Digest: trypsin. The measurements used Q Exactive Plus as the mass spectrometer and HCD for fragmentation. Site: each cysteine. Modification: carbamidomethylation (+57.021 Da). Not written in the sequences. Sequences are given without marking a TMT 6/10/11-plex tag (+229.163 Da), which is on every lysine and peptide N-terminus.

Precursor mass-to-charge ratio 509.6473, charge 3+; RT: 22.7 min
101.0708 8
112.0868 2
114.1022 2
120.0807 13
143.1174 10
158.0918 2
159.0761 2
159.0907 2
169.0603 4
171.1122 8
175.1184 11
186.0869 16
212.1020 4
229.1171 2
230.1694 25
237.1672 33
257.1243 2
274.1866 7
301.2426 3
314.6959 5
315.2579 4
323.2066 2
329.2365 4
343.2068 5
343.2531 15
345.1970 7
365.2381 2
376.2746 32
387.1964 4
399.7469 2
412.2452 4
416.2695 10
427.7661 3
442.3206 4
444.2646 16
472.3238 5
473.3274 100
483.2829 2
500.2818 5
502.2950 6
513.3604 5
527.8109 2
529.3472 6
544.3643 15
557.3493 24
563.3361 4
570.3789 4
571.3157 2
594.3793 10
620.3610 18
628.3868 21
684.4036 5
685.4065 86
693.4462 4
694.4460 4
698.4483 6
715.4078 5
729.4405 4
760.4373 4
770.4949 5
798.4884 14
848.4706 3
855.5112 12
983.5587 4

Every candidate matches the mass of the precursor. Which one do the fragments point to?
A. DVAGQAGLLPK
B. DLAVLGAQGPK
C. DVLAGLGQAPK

C: DVLAGLGQAPK.

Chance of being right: 0.99
What each peak is:
mz,ion
376.2746,y1
473.3274,y2
237.1672,y2(2+)
544.3643,y3
729.4405,y5
345.1970,b1
444.2646,b2
557.3493,b3
628.3868,b4
685.4065,b5
798.4884,b6
855.5112,b7
416.2695,a2
770.4949,a6
143.1174,GL-CO internal
158.0918,GQ-CO internal
171.1122,GL internal
186.0869,GQ internal
257.1243,GQA internal
101.0708,imm(Q)
230.1694,whole tag